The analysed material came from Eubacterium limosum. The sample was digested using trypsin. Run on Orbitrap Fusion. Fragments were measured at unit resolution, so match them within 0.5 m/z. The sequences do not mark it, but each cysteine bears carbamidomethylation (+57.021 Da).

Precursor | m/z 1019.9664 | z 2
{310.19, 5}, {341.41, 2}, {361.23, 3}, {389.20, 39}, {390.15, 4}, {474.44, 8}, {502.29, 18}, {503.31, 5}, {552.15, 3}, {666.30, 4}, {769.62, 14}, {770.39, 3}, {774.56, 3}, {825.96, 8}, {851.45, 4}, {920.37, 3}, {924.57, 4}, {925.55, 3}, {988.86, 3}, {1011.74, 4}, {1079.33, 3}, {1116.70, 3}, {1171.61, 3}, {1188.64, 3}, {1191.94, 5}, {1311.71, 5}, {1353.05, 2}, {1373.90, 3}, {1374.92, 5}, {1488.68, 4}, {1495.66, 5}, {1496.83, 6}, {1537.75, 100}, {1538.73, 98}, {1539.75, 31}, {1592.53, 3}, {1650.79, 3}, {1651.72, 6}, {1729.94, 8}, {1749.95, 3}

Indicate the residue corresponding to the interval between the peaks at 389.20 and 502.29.
Difference 113.09, in line with leucine or isoleucine (L/I) (residue mass 113.08).

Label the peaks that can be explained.
1537.75 y12, 1538.73 y12 13C, 389.20 b3, 502.29 b4, 769.62 y12^2+, 825.96 y13^2+, 474.44 a4, 1729.94 b14, 1311.71 y10, 310.19 y2, 503.31 b4 13C, 851.45 y6, 390.15 b3 13C, 1188.64 b10, 1171.61 b10-NH3, 1749.95 y14, 361.23 a3, 552.15 y4, 1650.79 y13

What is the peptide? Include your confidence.
CEVIPENDCAWIEIYK
Posterior probability: 0.99

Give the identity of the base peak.
m/z 1537.75 corresponds to y12, i.e. the last 12 residues (PENDCAWIEIYK), charge 1+.